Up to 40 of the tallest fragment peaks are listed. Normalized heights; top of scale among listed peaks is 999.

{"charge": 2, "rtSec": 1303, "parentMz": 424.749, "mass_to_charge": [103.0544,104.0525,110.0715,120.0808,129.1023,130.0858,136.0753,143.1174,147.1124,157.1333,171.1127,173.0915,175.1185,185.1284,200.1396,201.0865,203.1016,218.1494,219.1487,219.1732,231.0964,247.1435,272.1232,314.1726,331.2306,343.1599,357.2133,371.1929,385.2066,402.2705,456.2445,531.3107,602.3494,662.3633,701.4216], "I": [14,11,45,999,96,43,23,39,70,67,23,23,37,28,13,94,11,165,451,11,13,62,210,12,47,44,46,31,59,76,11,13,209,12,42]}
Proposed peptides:
1) FVAEAIAK (high)
Chemical formula: C40H65N9O11; Calculated mass: 847.4804 Da; Intensity explained: 91%; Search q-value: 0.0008
Explained peaks: {"y1+": 147.1124, "y2+": 218.1494, "y3+": 331.2306, "y4+": 402.2705, "y5+": 531.3107, "y6+": 602.3494, "y7+": 701.4216, "b2+": 247.1435, "y1-H2O+": 129.1023, "y1-NH3+": 130.0858, "y2-H2O+": 200.1396, "a2+": 219.1487, "internal-VA-CO": 143.1174, "internal-AI-CO": 157.1333, "internal-VA": 171.1127, "internal-AE-CO": 173.0915, "internal-AI": 185.1284, "internal-AE": 201.0865, "internal-AEA": 272.1232, "internal-EAI": 314.1726, "internal-VAEA": 371.1929, "internal-AEAI": 385.2066, "immonium F": 120.0808}

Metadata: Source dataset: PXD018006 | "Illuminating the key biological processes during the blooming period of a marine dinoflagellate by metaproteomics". The sample derives from Prorocentrum donghaiense. The sample: material: cells (field phytoplankton); setting: coastal sea, dinoflagellate bloom area; extract: tryptic peptides, high-pH reversed-phase fraction. The sample was digested using trypsin. Instrument = Q Exactive HF; fragmentation = HCD.